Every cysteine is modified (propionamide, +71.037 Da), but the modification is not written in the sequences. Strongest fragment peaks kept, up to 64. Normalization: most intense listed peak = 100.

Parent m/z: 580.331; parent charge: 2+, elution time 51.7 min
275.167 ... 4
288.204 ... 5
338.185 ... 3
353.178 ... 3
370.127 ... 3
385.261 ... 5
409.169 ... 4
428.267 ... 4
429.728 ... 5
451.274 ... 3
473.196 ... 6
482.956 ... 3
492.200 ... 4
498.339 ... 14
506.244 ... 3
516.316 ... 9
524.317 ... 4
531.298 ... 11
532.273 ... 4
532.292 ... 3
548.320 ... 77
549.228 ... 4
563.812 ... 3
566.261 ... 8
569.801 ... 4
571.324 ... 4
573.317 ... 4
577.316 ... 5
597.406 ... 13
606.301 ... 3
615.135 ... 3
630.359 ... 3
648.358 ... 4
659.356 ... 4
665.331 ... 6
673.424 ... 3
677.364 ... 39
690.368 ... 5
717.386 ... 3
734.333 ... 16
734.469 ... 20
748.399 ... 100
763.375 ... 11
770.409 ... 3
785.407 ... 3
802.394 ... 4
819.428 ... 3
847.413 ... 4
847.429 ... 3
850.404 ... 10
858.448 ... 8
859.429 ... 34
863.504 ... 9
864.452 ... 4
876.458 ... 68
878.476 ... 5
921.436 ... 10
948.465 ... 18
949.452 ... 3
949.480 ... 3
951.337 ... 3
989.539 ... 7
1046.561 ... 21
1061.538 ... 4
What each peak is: 338.185 = y2, 451.274 = y3, 548.320 = y4, 677.364 = y5, 748.399 = y6, 876.458 = y7, 989.539 = y8, 1046.561 = y9, 531.298 = y4-NH3, 659.356 = y5-H2O, 858.448 = y7-H2O, 859.429 = y7-NH3, 429.728 = y7-H2O++, 571.324 = p-H2O++
Hits:
1. LGIQAEPLYR | near certain
Molecular formula: C53H86N14O15; Intensity explained: 57%; Source protein: Microtubule-associated protein 1A (MAP1A, P78559); Protein's organism: Homo sapiens; Measured neutral mass: 1158.647 Da; Order not shown by the fragments: Y9-R10

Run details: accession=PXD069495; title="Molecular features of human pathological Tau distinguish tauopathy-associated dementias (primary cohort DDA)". Species: Homo sapiens. Recorded for this sample: material: cerebral cortex; clinical group: Alzheimer disease; extract: sarkosyl-insoluble fraction. The digesting enzyme was trypsin. Acquisition instrument: timsTOF Pro.